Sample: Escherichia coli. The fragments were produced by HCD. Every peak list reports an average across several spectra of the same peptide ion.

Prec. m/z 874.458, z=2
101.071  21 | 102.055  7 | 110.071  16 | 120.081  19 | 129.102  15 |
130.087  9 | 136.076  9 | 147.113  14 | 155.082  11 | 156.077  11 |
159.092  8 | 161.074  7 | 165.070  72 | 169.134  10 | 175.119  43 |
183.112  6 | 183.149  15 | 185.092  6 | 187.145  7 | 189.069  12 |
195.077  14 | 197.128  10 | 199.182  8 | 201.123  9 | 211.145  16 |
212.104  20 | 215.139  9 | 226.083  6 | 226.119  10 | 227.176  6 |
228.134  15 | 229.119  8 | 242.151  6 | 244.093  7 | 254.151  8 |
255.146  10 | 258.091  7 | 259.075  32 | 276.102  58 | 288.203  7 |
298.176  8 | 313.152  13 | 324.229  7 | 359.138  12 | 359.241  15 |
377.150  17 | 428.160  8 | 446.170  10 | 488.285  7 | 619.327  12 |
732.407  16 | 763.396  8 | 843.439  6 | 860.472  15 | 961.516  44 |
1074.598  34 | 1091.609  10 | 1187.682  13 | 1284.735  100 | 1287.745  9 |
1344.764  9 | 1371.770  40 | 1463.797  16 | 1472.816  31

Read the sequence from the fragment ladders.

The precursor appears at m/z 874.458 with charge 2+; its neutral mass is 1746.901 Da.

y ions: C-terminus first, starting mass water plus a proton (19.018):
y1 175.119: +156.101 = R
y2 288.203: +113.084 = L/I
y3 359.241: +71.038 = A
y4 488.285: +129.044 = E
y5 619.327: +131.042 = M
y6 732.407: +113.080 = L/I
y7 860.472: +128.065 = Q
y8 961.516: +101.044 = T
y9 1074.598: +113.082 = L/I
y10 1187.682: +113.084 = L/I
y11 1284.735: +97.053 = P
y12 1371.770: +87.035 = S
y13 1472.816: +101.046 = T
Remaining mass between the last y ion and MH+: 275.09 = tentatively M(+15.99) + Q, order unknown

The b series goes from the N-terminus, and its starting value is a proton (1.007):
b2 276.102: +275.095 = tentatively M(+15.99) + Q, order unknown
b3 377.150: +101.048 = T

Partial sequence: <gap 275.095>TSPLLTQLMEALR. I and L are not distinguished.

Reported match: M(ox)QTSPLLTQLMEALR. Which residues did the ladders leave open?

275.095 = M(ox)Q (calculated 275.094)
Calculated mass 1746.901 Da; observed 1746.901 Da.

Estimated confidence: 0.99
Annotated peaks: y11 at 1284.735; b2 at 276.102; y8 at 961.516; y1 at 175.119; y12 at 1371.770; y9 at 1074.598; b2-NH3 at 259.075; y13 at 1472.816; immonium Q at 101.071; b2-CH4SO at 212.104; b3 at 377.150; y6 at 732.407; internal-PL at 211.145; y3 at 359.241; y7 at 860.472; internal-PL-CO at 183.149; y10 at 1187.682; b3-CH4SO at 313.152; y5 at 619.327; b3-H2O at 359.138; b4-H2O at 446.170; internal-LT-H2O at 197.128; internal-LT at 215.139; internal-SPL at 298.176; internal-LL-CO at 199.182; internal-PLL at 324.229; b2-H2O at 258.091; internal-LT-CO at 187.145; y2 at 288.203; immonium E at 102.055; y4 at 488.285; internal-QL at 242.151; internal-SP at 185.092; internal-LL at 227.176; y7-NH3 at 843.439